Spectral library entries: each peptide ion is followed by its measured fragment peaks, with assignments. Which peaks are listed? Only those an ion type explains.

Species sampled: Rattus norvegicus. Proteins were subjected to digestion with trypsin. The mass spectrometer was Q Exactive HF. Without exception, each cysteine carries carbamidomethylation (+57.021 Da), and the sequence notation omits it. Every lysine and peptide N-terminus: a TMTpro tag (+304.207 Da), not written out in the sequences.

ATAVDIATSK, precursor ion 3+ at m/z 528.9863
145.097 | 1 <int(TA-28)> / 173.092 | 2 <int(TA)> / 201.123 | 4 <int(DI-28)> / 215.102 | 5 <int(VD)> / 229.118 | 2 <int(DI)> /
286.140 | 1 <int(AVD)> / 305.214 | 3 <whole tag> / 348.256 | 1 <a1> / 376.251 | 5 <b1> / 451.320 | 19 <y1> /
459.288 | 2 <b2-18> / 477.299 | 8 <b2> / 520.341 | 3 <a3> / 538.352 | 24 <y2> / 548.336 | 33 <b3> /
621.388 | 1 <y3-18> / 639.399 | 24 <y3> / 647.404 | 14 <b4> / 692.426 | 12 <y4-18> / 710.437 | 11 <y4> /
762.431 | 100 <b5> / 805.511 | 1 <y5-18> / 875.515 | 5 <b6> / 946.551 | 2 <b7>
P(correct): 99%

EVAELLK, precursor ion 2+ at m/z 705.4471
305.214 | 16 <whole tag> / 406.262 | 19 <a1> / 434.257 | 19 <b1> / 451.320 | 45 <y1> / 505.330 | 4 <a2> /
533.325 | 12 <b2> / 564.404 | 12 <y2> / 576.368 | 3 <a3> / 586.353 | 3 <b3-18> / 604.363 | 11 <b3> /
677.488 | 10 <y3> / 733.406 | 26 <b4> / 806.531 | 7 <y4> / 846.490 | 24 <b5> / 877.568 | 10 <y5> /
959.573 | 16 <b6> / 976.639 | 6 <y6> / 1409.889 | 100 <prec>
P(correct): 99%

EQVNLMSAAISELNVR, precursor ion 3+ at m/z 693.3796
175.119 | 12 <y1> / 214.119 | 7 <int(VN)> / 228.134 | 4 <int(QV)> / 305.214 | 12 <whole tag> / 406.263 | 4 <a1> /
434.257 | 10 <b1> / 501.314 | 12 <y4> / 562.316 | 40 <b2> / 630.357 | 12 <y5> / 661.384 | 41 <b3> /
717.390 | 53 <y6> / 775.427 | 100 <b4> / 830.473 | 40 <y7> / 888.511 | 62 <b5> / 901.509 | 32 <y8> /
972.548 | 18 <y9> / 1019.552 | 4 <b6> / 1059.580 | 52 <y10> / 1190.621 | 17 <y11>
P(correct): 99%